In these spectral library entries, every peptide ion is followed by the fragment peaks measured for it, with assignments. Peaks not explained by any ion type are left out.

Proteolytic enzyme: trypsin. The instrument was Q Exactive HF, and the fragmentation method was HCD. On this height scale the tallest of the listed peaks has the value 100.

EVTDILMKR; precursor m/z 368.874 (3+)
175.119=56.87 (y1)
201.123=86.75 (a2)
211.107=11.48 (b2-H2O)
229.118=10.00 (b2)
274.172=12.83 (y4++)
312.156=8.71 (b3-H2O)
330.162=10.91 (b3)
330.715=40.14 (y5++)
388.229=38.57 (y6++)
434.254=72.58 (y3)
438.752=75.05 (y7++)
547.340=100.00 (y4)
660.424=28.77 (y5)
ID confidence: very strong

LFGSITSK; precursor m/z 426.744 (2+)
120.081=59.18 (Imm-F)
129.102=12.54 (y1-H2O)
130.086=1.56 (y1-NH3)
147.112=6.30 (y1)
173.128=1.37 (internal SI-CO)
201.122=1.86 (internal SI)
216.135=1.87 (y2-H2O)
233.165=72.07 (a2)
234.144=10.74 (y2)
261.160=12.03 (b2)
317.181=1.19 (y3-H2O)
335.192=20.07 (y3)
359.192=4.60 (internal GSIT)
370.202=2.03 (y7++)
448.275=2.40 (y4)
535.307=4.94 (y5)
574.322=3.73 (y6-H2O)
592.330=100.00 (y6)
721.386=1.71 (y7-H2O)
739.399=47.80 (y7)
ID confidence: very strong

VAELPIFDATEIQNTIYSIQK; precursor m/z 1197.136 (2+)
143.118=11.07 (a2)
147.113=3.57 (y1)
171.113=40.70 (b2)
183.149=16.33 (internal LP-CO)
197.128=4.95 (internal TI-H2O)
201.087=4.83 (internal AE)
211.144=19.21 (internal LP)
215.140=3.54 (internal TI)
243.133=6.77 (internal EL)
257.161=6.36 (y2-H2O)
258.144=7.90 (y2-NH3)
272.161=4.57 (a3)
275.171=14.21 (y2)
300.155=100.00 (b3)
314.171=10.69 (internal AEL)
358.213=11.25 (internal PIF)
385.245=13.29 (a4)
388.256=7.46 (y3)
413.239=24.63 (b4)
473.239=25.22 (internal PIFD)
475.288=27.83 (y4)
510.293=15.28 (b5)
544.277=10.80 (internal PIFDA)
623.377=8.11 (b6)
638.351=30.81 (y5)
645.324=4.51 (internal PIFDAT)
751.434=8.88 (y6)
770.452=4.44 (b7)
852.484=6.85 (y7)
885.467=3.68 (b8)
956.502=3.41 (b9)
966.526=15.22 (y8)
982.015=5.69 (y17-H2O++)
982.511=7.52 (y17-NH3++)
991.019=20.36 (y17++)
1047.558=6.07 (y18++)
1077.555=5.38 (y9-NH3)
1094.583=23.25 (y9)
1186.606=3.63 (b11)
1207.668=19.35 (y10)
1336.712=13.87 (y11)
1437.760=16.96 (y12)
1508.794=11.85 (y13)
1623.822=17.35 (y14)
1770.888=15.55 (y15)
1981.036=23.61 (y17)
ID confidence: very strong

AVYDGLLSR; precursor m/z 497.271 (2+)
136.076=48.22 (Imm-Y)
143.118=82.57 (a2)
171.113=30.54 (b2)
175.119=6.50 (y1)
251.102=8.31 (internal YD-CO)
262.151=7.04 (y2)
279.100=11.10 (internal YD)
336.119=2.40 (internal YDG)
375.234=18.32 (y3)
449.202=2.12 (b4)
488.320=3.05 (y4)
545.340=58.35 (y5)
660.368=46.04 (y6)
805.424=2.22 (y7-H2O)
823.431=100.00 (y7)
ID confidence: very strong

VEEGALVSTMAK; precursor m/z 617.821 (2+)
102.055=7.43 (Imm-E)
129.102=89.94 (y1-H2O)
130.086=5.40 (y1-NH3)
147.113=16.42 (y1)
201.123=100.00 (a2)
218.151=5.53 (y2)
229.118=81.88 (b2)
330.166=33.23 (a3)
358.161=4.95 (b3)
450.241=5.29 (y4)
537.268=46.24 (y5)
636.340=32.74 (y6)
749.421=26.49 (y7)
820.461=6.76 (y8)
877.477=34.74 (y9)
988.508=7.30 (y10-H2O)
1006.521=64.84 (y10)
1117.552=4.71 (y11-H2O)
1135.555=12.30 (y11)
ID confidence: very strong